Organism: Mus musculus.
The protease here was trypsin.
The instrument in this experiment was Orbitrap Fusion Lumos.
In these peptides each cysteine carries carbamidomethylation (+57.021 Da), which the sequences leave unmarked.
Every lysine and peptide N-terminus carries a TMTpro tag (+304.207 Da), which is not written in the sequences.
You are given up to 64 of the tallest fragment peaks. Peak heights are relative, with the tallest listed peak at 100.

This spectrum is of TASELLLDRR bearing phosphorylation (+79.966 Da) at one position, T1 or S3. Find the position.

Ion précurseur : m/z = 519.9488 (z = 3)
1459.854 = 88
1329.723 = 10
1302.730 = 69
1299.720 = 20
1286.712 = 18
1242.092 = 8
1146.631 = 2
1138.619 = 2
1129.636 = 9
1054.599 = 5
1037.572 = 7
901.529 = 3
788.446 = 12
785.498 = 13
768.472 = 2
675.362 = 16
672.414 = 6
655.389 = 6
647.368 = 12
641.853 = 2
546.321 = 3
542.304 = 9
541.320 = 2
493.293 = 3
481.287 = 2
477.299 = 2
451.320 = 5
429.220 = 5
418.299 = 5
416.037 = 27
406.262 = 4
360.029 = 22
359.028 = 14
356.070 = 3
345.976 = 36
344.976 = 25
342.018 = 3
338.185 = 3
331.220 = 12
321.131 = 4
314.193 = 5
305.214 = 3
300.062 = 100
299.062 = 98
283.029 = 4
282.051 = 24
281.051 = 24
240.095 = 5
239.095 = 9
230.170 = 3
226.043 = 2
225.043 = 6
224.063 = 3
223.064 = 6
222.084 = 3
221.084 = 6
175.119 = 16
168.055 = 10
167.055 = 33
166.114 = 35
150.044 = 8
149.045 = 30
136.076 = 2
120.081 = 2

S3 fits b1 at 406.262 and b2 at 477.299; the alternative, T1, fails to. The site is S3: TAS(ph)ELLLDRR.

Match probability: 0.99
Interpreted peaks:
166.114	y2++
175.119	y1
305.214	intact tag
314.193	y2-NH3
331.220	y2
406.262	b1
429.220	y3-NH3
477.299	b2
541.320	y4-H2O
542.304	y4-NH3
546.321	b3-H3PO4
655.389	y5-NH3
672.414	y5
675.362	b4-H3PO4
768.472	y6-NH3
785.498	y6
788.446	b5-H3PO4
901.529	b6-H3PO4
1054.599	y9-H3PO4
1129.636	b8-H3PO4